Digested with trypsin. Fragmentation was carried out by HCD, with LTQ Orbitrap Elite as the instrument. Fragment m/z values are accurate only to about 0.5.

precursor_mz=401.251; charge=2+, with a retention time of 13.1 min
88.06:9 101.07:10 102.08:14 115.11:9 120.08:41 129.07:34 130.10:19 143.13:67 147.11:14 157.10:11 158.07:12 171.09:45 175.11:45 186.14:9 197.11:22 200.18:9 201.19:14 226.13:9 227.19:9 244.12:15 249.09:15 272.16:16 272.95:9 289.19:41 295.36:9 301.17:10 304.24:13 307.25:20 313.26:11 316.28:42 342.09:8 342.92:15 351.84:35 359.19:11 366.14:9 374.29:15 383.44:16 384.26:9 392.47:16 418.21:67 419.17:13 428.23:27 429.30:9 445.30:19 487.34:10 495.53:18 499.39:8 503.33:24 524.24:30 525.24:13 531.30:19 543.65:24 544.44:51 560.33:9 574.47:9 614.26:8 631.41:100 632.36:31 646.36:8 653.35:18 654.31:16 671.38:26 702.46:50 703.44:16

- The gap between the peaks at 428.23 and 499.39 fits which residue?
  The spacing of 71.16 matches alanine (A), whose residue mass is 71.04.

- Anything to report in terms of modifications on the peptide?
  No.

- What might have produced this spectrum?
    VASGIARK	0.99

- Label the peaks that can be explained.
  y6+ (631.41), a2+ (143.13), y5+ (544.44), y7+ (702.46), b2+ (171.09), y6++ (316.28), y7++ (351.84), y1-H2O+ (129.07), y6+ M+1 (632.36), b5+ (428.23), y7+ M+1 (703.44), precursor-H2O++ (392.47), y3+ (374.29), y1+ (147.11), y4+ (487.34), b5+ M+1 (429.30), b6+ (499.39)